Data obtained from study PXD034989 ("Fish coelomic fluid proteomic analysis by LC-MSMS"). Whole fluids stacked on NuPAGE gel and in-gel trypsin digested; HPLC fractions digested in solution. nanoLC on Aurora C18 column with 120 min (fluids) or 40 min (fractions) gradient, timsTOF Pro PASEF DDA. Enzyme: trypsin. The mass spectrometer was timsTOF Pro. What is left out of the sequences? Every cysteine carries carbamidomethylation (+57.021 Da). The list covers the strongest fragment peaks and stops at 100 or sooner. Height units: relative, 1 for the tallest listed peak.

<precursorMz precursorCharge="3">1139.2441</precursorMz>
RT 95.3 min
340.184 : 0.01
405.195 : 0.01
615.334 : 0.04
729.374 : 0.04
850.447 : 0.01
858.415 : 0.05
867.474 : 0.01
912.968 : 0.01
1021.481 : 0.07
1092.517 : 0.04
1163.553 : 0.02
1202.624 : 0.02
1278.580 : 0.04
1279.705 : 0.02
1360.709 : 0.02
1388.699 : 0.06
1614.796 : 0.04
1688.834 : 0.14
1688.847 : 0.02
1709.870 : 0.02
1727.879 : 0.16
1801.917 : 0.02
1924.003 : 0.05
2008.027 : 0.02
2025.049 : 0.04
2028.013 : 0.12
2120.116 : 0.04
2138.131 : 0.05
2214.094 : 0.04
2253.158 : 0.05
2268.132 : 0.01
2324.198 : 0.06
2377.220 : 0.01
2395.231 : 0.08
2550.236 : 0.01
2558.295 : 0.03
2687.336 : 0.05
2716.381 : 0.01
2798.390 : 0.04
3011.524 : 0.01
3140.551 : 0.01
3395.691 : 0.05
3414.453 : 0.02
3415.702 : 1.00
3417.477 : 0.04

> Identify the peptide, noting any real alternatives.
{"GKPSGPMLVATYWPELPVTIDAAYENPLEEK": "confident, 99%"}

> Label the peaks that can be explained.
ion	m/z
int PEL	340.184
y3	405.195
y5	615.334
y6	729.374
b9-17	850.447
y7	858.415
b9	867.474
b17(2+)	912.968
y8	1021.481
y9	1092.517
y10	1163.553
b12	1202.624
y11	1278.580
a13	1360.709
b13	1388.699
b15	1614.796
y15	1688.834
b16-18	1709.870
b16	1727.879
y16	1801.917
b18	1924.003
b19-17	2008.027
b19	2025.049
y18	2028.013
b20-18	2120.116
b20	2138.131
y19	2214.094
b21	2253.158
b22	2324.198
b23-18	2377.220
b23	2395.231
b24	2558.295
b25	2687.336
b28	3011.524
b29	3140.551
precursor	3415.702